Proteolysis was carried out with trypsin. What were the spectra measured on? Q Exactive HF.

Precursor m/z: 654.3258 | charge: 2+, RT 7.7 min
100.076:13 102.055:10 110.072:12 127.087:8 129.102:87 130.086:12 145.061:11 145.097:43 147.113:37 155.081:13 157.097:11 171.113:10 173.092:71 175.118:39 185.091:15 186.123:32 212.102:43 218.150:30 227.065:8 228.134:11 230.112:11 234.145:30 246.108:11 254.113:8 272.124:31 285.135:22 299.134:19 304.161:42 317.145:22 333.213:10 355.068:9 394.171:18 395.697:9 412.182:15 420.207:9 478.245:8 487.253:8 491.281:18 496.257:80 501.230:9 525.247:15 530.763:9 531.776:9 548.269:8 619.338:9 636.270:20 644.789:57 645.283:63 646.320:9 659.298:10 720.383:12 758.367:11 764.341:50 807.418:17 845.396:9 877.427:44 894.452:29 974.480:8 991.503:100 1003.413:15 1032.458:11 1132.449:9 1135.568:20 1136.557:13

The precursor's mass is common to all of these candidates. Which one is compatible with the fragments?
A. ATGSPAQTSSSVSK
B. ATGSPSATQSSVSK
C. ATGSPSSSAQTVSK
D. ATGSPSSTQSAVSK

D, sequence ATGSPSSTQSAVSK. Matched b and y fragment ions: 10 for A, 12 for B, 13 for C and 15 for D.

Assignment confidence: confident
Labelled peaks: 129.102 [y1-H2O], 130.086 [y1-NH3], 145.061 [int(GS)], 145.097 [a2], 147.113 [y1], 155.081 [b2-H2O], 157.097 [int(SP-CO)], 171.113 [int(AV)], 173.092 [b2], 185.091 [int(SP)], 212.102 [b3-H2O], 230.112 [b3], 234.145 [y2], 246.108 [int(TGS)], 254.113 [int(SPS-H2O)], 272.124 [int(SPS)], 299.134 [b4-H2O], 317.145 [b4], 333.213 [y3], 395.697 [y8-NH3++], 487.253 [y10-H2O++], 491.281 [y5], 496.257 [y10++], 501.230 [b6], 530.763 [y11-H2O++], 619.338 [y6], 720.383 [y7], 807.418 [y8], 877.427 [y9-NH3], 894.452 [y9], 974.480 [y10-NH3], 991.503 [y10], 1135.568 [y12]